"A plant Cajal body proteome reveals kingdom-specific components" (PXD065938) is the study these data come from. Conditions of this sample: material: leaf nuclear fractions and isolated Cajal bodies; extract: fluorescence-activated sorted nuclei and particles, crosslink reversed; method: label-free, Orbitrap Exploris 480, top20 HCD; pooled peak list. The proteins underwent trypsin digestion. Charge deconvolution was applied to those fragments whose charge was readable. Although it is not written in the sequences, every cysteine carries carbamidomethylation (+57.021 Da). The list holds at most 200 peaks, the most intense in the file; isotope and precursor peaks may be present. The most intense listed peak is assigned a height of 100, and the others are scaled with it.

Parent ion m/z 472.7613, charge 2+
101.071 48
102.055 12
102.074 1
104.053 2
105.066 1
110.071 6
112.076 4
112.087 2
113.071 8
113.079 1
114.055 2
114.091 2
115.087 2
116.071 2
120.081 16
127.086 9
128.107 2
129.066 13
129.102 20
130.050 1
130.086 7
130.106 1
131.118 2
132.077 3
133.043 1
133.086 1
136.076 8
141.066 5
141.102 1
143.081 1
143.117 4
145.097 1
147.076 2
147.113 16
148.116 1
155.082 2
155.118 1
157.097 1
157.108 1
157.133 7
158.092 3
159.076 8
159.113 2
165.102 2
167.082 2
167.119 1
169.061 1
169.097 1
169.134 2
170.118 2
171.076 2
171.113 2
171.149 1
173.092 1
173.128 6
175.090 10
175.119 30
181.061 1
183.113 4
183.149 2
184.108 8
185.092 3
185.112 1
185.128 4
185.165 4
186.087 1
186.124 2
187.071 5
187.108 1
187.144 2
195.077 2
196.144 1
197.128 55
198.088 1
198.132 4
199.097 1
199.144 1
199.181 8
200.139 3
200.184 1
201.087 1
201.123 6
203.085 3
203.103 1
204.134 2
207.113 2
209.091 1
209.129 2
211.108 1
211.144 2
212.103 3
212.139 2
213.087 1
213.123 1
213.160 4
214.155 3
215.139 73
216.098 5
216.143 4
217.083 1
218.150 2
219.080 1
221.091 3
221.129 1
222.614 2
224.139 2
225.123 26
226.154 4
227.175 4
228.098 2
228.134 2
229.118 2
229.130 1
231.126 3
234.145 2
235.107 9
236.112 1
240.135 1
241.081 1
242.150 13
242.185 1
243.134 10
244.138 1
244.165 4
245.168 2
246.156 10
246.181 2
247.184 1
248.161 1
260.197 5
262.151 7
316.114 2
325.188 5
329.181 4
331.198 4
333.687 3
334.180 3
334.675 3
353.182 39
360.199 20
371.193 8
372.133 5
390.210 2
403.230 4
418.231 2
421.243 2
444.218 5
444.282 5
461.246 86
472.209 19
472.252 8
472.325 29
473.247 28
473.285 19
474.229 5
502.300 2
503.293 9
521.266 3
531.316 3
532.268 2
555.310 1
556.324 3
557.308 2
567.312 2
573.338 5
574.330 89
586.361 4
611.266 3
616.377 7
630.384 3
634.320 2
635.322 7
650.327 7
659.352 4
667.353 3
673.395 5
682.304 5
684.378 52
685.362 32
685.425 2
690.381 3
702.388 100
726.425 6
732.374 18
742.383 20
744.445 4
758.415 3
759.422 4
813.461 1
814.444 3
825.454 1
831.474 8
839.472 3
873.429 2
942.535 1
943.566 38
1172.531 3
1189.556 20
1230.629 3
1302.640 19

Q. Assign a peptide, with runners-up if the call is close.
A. EIQLTNAR (0.99)

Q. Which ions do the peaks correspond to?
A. y1 175.119, y2 246.156, y3 360.199, y4 461.246, y4^2 231.126, y5 574.330, y6 702.388, b2 243.134, b3 371.193, y1-18 157.108, y1-17 158.092, y2-17 229.130, y4-17 444.218, y4-17^2 222.614, y5-18 556.324, y5-17 557.308, y6-18 684.378, y6-17 685.362, b2-18 225.123, b3-18 353.182, b5-18 567.312, a1 102.055, a2 215.139, int NA 186.087, int TN-18 198.088, int IQ-28 214.155, int TN 216.098, int IQ 242.150, int LTN 329.181, immonium Q 101.071, immonium R-17 112.087, immonium Q iso1 102.074, a2 iso1 216.143, b2 iso1 244.138

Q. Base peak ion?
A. m/z 702.388: y6, the last 6 residues (QLTNAR), charge 1+.